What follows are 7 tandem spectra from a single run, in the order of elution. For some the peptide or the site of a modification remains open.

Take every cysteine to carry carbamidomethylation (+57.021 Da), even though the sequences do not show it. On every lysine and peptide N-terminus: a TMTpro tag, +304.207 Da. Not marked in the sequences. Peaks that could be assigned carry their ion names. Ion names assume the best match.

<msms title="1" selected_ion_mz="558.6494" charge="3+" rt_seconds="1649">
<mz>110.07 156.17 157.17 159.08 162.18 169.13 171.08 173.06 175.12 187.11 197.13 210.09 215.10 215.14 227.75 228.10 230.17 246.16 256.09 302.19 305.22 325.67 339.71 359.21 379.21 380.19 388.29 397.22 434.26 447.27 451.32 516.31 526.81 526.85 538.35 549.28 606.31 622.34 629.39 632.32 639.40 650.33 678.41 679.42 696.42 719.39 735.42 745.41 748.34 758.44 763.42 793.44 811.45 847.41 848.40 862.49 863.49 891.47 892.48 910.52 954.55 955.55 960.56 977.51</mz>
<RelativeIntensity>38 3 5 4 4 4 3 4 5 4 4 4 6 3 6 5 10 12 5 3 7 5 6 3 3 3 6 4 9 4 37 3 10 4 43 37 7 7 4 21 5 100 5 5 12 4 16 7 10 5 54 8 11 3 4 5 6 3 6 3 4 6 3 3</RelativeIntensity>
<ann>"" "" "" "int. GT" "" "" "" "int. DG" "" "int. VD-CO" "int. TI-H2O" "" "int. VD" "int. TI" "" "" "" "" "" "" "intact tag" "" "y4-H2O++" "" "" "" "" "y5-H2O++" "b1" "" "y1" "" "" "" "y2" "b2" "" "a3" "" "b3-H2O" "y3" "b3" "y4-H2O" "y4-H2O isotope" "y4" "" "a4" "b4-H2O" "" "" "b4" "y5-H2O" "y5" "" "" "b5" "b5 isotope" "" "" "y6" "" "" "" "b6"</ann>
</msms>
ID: EDTIVDGTSK as its M+1 isotope
Assignment confidence: 99%
Not ruled out: n/a
PTMs: only the fixed ones; Share of listed intensity explained: 68%; Bond coverage: 9 of 9; From protein: Pseudouridylate synthase PUS7L (PUS7L, Q9H0K6); Taxon: Homo sapiens

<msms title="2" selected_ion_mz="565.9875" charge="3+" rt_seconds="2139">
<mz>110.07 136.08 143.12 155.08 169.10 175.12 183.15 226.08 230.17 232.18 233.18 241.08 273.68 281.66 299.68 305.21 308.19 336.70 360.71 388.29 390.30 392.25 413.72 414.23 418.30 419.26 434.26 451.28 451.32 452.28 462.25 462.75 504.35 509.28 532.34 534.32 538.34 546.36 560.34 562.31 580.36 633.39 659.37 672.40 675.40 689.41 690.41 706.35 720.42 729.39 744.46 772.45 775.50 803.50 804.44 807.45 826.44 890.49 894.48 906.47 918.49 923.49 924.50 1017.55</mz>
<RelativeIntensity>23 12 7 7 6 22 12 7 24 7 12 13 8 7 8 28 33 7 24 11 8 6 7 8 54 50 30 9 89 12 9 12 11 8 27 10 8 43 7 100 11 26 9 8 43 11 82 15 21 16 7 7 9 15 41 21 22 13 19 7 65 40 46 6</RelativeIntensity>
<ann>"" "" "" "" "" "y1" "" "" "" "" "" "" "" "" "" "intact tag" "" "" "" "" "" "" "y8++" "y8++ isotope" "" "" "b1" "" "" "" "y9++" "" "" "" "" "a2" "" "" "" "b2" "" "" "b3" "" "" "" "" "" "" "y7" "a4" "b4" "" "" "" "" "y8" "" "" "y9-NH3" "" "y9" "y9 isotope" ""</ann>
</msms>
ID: EQPLPPGPIGTER as its M+1 isotope
Assignment confidence: 99%
Not ruled out: n/a
PTMs: only the fixed ones; Share of listed intensity explained: 27%; Bond coverage: 7 of 12; From protein: Protein PRRC2A (PRRC2A, P48634); Taxon: Homo sapiens

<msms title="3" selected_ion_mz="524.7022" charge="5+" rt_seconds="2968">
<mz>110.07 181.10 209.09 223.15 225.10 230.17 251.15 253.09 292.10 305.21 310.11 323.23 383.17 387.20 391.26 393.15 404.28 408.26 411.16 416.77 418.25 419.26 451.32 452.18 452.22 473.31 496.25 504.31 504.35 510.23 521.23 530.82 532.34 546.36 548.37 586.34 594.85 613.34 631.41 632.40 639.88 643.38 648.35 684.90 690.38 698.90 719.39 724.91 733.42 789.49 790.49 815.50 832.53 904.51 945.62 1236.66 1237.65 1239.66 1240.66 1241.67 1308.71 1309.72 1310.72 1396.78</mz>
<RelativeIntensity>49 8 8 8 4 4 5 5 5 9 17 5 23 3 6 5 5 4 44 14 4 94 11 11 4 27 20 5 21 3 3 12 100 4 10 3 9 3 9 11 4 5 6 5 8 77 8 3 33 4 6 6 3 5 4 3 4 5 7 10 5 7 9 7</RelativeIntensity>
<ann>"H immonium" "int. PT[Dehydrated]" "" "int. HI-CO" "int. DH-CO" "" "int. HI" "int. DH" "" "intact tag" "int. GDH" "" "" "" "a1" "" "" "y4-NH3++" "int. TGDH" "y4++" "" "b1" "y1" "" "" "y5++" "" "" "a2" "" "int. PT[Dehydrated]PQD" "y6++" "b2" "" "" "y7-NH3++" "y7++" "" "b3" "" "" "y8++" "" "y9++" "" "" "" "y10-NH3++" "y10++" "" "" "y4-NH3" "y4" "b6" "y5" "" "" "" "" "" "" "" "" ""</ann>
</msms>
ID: NLVTGDHIPT[Dehydrated]PQDLPQRK
Assignment confidence: 90%
Not ruled out: n/a
PTMs: dehydration on T10; Share of listed intensity explained: 64%; Bond coverage: 12 of 17; From protein: Alpha-endosulfine (ENSA, O43768); Taxon: Homo sapiens

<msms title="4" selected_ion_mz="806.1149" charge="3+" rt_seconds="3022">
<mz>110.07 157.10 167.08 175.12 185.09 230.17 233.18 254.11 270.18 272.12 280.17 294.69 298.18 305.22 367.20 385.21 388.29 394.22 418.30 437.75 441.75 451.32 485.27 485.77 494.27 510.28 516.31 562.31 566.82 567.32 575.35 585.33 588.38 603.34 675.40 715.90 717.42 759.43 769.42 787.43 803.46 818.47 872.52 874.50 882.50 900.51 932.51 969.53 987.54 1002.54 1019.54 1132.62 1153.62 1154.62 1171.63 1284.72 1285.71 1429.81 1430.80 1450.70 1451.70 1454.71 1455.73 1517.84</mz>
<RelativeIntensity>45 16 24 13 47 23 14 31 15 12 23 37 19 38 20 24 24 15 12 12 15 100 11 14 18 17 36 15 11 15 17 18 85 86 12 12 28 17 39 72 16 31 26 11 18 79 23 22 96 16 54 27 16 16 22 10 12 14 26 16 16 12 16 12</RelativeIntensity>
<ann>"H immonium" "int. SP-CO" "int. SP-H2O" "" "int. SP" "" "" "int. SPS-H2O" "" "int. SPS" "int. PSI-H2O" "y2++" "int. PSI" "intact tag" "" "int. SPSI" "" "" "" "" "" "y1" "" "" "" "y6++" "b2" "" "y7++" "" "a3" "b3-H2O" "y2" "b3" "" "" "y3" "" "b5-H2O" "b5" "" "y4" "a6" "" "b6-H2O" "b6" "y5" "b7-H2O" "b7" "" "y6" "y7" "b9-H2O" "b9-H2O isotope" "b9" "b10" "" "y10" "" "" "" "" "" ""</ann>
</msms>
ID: PNSPSISPSILSNTEHK
Assignment confidence: 99%
Not ruled out: n/a
PTMs: only the fixed ones; Share of listed intensity explained: 75%; Bond coverage: 13 of 16; From protein: Ataxin-2 (ATXN2, Q99700); Taxon: Homo sapiens

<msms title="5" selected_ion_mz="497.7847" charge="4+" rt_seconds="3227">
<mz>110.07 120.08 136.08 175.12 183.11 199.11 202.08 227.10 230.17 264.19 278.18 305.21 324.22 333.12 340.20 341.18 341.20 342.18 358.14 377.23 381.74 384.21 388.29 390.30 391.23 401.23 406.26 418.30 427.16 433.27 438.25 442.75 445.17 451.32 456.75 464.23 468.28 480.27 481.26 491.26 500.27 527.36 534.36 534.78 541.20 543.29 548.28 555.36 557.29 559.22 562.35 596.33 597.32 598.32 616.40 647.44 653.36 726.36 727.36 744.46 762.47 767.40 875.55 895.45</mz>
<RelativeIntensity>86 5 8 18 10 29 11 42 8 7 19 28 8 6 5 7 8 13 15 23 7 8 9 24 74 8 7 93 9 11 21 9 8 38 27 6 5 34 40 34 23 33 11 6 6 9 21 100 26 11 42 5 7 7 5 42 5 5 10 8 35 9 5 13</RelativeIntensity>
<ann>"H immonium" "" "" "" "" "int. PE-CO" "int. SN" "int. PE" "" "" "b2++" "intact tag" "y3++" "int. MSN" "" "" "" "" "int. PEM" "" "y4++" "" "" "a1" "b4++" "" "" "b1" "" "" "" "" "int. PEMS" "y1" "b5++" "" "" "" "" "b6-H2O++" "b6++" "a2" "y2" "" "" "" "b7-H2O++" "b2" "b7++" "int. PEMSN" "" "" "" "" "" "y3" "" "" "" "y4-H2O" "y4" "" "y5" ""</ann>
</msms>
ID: LHPEMSNLDLT[Dehydrated]K
Assignment confidence: 90%
Not ruled out: n/a
PTMs: dehydration on T11; Share of listed intensity explained: 68%; Bond coverage: 10 of 11; From protein: Nucleolar transcription factor 1 (UBTF, P17480); Taxon: Homo sapiens

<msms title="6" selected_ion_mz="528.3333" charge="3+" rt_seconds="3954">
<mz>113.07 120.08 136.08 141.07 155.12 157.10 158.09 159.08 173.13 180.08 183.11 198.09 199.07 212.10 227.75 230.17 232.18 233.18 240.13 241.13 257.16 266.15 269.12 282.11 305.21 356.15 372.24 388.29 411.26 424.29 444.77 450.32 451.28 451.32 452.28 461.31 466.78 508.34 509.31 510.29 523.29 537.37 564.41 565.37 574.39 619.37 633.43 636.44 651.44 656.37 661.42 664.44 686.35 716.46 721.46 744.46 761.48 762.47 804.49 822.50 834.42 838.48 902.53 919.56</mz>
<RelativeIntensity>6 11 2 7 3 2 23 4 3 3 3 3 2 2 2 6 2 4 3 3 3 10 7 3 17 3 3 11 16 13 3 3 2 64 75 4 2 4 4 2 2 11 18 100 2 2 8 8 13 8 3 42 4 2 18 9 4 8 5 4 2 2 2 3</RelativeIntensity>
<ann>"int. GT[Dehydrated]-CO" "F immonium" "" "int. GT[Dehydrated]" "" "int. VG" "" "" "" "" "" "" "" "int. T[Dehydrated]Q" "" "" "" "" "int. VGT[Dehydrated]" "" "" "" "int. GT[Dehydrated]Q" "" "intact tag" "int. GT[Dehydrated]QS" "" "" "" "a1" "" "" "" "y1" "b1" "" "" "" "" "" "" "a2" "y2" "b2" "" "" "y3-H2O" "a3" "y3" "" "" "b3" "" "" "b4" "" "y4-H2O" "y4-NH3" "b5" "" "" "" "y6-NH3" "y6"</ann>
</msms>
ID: FLVGT[Dehydrated]QSLK
Assignment confidence: 65%
Not ruled out: FLVGTQS[Dehydrated]LK, 5%
The fragments leave the site open.

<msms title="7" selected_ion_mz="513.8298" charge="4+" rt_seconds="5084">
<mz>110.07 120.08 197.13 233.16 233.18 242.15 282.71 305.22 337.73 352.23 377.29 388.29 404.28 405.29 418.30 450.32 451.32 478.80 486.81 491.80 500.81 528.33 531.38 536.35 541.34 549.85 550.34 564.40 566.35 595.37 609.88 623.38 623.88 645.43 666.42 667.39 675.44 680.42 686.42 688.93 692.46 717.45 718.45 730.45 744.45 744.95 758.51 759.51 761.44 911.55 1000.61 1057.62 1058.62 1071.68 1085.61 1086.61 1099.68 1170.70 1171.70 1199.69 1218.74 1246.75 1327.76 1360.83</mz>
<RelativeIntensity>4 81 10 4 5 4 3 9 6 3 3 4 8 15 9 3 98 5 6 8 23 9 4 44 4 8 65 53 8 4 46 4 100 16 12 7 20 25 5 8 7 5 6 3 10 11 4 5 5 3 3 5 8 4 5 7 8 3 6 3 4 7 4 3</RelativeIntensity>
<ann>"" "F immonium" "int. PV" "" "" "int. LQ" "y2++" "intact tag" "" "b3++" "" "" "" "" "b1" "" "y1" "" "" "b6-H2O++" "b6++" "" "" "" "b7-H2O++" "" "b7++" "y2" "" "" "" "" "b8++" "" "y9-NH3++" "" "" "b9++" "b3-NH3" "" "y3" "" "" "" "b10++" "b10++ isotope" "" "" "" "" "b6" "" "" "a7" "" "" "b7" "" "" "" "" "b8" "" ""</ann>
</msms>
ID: IERPVTVFLQLK as its M+1 isotope
Assignment confidence: 99%
Not ruled out: n/a
PTMs: only the fixed ones; Share of listed intensity explained: 64%; Bond coverage: 8 of 11; From protein: Nuclear factor NF-kappa-B p100 subunit (NFKB2, Q00653); Taxon: Homo sapiens

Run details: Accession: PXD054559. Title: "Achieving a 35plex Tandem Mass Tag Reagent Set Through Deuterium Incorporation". The sample analysed here came from Homo sapiens. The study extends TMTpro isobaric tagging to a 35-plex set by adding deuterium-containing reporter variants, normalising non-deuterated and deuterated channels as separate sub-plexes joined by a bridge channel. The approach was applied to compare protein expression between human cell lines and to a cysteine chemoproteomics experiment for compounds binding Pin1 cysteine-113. Recorded for this sample: material: cells. Cleaved with trypsin. The technique used to fragment the peptides was HCD.